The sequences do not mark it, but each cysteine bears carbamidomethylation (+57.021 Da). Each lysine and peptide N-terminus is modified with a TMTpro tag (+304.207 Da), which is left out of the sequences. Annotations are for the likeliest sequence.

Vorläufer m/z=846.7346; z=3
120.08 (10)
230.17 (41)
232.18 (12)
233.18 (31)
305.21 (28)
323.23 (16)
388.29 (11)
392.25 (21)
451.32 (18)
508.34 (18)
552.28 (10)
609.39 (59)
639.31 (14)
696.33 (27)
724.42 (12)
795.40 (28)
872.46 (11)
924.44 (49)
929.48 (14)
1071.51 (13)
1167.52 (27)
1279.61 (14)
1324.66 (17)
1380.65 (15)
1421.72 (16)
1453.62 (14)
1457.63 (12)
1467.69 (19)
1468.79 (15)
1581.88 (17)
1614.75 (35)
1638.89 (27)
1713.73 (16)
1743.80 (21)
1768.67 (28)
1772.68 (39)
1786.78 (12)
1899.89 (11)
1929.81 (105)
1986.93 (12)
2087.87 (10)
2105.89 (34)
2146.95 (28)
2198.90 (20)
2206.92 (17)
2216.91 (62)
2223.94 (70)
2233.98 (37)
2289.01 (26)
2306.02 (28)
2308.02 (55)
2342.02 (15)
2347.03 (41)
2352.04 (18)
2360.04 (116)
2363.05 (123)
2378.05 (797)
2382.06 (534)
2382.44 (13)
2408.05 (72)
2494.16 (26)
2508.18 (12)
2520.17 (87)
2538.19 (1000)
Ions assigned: nothing assigned
Best candidate: no reliable match
Neutral mass: 2537.182 Da

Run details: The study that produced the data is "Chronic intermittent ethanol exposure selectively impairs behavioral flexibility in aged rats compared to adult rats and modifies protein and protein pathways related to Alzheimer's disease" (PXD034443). The biological material was derived from Rattus norvegicus. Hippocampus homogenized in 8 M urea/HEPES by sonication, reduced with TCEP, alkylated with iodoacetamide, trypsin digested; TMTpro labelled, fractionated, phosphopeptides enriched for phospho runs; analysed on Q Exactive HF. The sample: material: hippocampus; time: aged (70 weeks old at start); tmt mix: ethanol gavage and water gavage rats; fraction: 21. Digested with trypsin. The instrument was Q Exactive HF.